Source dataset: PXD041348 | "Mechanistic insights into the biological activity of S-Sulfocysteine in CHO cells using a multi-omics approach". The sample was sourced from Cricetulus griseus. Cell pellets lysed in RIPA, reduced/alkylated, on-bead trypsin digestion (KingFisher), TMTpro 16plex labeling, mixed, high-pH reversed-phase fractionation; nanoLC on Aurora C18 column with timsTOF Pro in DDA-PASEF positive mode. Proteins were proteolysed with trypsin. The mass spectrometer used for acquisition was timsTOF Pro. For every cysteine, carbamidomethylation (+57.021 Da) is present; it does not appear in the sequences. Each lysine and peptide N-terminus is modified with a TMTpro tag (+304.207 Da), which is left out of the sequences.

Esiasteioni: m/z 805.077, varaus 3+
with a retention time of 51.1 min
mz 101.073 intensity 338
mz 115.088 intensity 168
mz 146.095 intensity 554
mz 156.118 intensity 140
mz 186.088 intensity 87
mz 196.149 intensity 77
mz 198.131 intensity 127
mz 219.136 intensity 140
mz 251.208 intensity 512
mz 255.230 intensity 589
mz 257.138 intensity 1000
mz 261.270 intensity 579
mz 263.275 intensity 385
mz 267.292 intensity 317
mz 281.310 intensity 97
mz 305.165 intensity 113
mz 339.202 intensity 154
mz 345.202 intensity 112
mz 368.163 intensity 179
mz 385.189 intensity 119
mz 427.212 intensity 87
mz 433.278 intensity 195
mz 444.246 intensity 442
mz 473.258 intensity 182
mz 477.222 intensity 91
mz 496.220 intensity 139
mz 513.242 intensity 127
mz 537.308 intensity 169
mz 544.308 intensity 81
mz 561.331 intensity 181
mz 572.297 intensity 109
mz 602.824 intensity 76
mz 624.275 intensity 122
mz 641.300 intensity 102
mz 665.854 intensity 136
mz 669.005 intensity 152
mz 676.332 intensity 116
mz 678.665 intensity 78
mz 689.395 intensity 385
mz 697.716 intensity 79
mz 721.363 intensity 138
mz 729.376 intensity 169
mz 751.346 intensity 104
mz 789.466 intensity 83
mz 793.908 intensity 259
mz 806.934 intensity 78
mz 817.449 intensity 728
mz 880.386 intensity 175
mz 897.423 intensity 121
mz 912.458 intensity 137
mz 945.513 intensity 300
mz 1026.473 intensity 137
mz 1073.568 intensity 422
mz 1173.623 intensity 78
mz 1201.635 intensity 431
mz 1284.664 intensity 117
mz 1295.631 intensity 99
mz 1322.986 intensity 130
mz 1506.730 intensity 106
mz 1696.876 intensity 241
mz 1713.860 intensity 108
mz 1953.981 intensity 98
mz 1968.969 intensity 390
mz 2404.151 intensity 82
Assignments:
- 219.136: y2
- 339.202: PQL internal
- 427.212: y4-NH3
- 433.278: b1
- 444.246: y4
- 513.242: QQQQ internal
- 544.308: b2-NH3
- 561.331: b2
- 572.297: y5
- 689.395: b3
- 817.449: b4
- 945.513: b5
- 1073.568: b6
- 1201.635: b7
- 1713.860: b11
Likeliest peptide: QQQQQQQQQQQQQPQLS 99%
Modified residues: only the fixed ones | Explained intensity: 29% | Source protein: DISP complex protein LRCH3 isoform X2 (Lrch3, A0A8C2MAL8) | Termini: one end was not made by the enzyme